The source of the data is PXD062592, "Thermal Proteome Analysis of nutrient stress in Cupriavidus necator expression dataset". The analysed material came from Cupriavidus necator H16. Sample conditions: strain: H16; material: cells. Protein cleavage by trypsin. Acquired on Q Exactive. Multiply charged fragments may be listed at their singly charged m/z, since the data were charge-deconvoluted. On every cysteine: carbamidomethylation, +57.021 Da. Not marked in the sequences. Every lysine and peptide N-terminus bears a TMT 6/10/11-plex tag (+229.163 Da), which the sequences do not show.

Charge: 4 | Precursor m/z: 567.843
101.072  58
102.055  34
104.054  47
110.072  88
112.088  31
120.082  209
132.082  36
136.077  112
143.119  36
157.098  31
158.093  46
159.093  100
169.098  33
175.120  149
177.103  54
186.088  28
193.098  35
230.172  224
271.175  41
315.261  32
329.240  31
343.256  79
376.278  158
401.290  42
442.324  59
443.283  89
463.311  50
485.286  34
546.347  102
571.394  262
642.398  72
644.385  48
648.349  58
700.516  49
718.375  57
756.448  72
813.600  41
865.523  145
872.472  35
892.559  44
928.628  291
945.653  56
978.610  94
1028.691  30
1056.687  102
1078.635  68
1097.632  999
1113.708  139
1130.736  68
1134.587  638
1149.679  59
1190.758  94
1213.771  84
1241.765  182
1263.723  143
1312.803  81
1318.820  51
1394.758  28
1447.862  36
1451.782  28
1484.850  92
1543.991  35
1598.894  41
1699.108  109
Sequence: KLLDQGQAGDNVGLLLR
Estimated probability: 0.98
Modified residues: only the fixed ones | Molecular formula: C94[13C]8H176N26[15N]2O29 | Calculated mass: 2267.3367 Da | Matched intensity: 31% | Bonds covered: 12 of 16 | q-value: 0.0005 | From protein: Elongation factor Tu (tuf1, Q0K5Z9) | Taxon: Cupriavidus necator | Order not shown by the fragments: K1-L2, G9-D10, G13-L14
Marked peaks: 928.628 b4 | 571.394 y5 | 230.172 intact tag | 1241.765 b7 | 175.120 y1 | 1113.708 b6 | 1056.687 b5 | 1484.850 b10 | 1213.771 a7 | 1312.803 b8 | 101.072 imm. Q | 700.516 b2 | 158.093 y1-NH3 | 401.290 y3 | 813.600 b3 | 1598.894 b11 | 271.175 y2-NH3 | 112.088 imm. R-NH3 | 1028.691 a5